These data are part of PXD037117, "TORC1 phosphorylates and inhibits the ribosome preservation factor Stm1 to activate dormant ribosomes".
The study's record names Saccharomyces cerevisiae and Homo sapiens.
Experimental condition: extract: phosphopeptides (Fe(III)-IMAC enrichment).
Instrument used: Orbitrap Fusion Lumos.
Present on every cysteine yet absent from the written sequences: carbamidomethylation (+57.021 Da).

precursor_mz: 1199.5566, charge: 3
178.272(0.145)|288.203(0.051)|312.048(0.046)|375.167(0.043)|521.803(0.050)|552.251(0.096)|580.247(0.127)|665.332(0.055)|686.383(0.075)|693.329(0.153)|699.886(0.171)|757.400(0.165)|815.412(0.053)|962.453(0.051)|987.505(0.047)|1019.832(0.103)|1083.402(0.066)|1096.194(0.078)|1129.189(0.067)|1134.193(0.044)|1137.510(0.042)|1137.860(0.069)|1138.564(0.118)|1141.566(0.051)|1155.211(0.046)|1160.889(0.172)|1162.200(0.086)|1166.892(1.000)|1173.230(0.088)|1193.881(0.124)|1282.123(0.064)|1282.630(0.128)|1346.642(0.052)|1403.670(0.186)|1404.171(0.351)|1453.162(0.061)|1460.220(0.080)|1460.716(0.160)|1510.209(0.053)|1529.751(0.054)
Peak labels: none made
Potential peptides: no confident match
Observed mass: 3595.648 Da